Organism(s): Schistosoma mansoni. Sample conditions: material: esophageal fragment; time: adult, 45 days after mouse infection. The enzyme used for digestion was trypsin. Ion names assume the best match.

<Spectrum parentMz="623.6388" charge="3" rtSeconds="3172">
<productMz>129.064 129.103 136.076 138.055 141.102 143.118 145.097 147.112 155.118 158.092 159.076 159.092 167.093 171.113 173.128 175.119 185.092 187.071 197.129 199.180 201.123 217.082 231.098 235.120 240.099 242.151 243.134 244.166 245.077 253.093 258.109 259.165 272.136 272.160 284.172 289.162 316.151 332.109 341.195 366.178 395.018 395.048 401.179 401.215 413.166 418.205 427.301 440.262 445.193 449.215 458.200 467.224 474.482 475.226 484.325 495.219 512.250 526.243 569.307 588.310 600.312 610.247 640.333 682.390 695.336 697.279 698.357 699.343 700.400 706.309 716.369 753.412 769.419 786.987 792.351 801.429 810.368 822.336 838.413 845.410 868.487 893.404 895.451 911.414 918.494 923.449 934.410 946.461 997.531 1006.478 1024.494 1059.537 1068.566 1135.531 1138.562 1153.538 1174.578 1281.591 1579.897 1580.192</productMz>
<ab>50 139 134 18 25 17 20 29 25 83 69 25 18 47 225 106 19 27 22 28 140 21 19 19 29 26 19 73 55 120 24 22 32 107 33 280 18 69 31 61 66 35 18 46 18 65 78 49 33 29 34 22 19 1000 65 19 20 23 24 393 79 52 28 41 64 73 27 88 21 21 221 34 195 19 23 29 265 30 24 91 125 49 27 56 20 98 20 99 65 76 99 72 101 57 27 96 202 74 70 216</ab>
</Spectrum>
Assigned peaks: y1 +R (175.119), y3 +GG (289.162), y4 +E (418.205), y5 +G (475.226), y6 +L (588.310), y7 +Q (716.369), y8 +E (845.410), y9 +T (946.461), y10 +L (1059.537), y11 +D (1174.578), b2 +LS (201.123), b3 +D (316.151), b4 +E (445.193), b6 +IH (695.336), b7 +D (810.368), b8 +L (923.449), b9 +T (1024.494), b10 +E (1153.538), b11 +Q (1281.591), y1-17 (158.092), y3-17 (272.136), y4-17 (401.179), y5-17 (458.200), y7-18 (698.357), y7-17 (699.343), b7-18 (792.351), b9-18 (1006.478), b10-18 (1135.531), a2 (173.128), a8 (895.451), int. LG-28 (143.118), int. GE-28 (159.076), int. LG (171.113), int. GE (187.071), int. DE-28 (217.082), int. TE (231.098), int. EQ-18 (240.099), int. QL (242.151), int. EI (243.134), int. DE (245.077), int. HD (253.093), int. EQ (258.109), int. SDE (332.109), int. IHD (366.178), int. HDLT (467.224), int. DEIH (495.219)
Peptide call: LSDEIHDLTEQLGEGGR, 0.99
Modifications: none
Formula: C77H125N23O31
Precursor mass error: +1.8 ppm
Explained intensity: 64%
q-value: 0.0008
Measured neutral mass: 1867.895 Da
Stretches of unproven order: L1-S2, I5-H6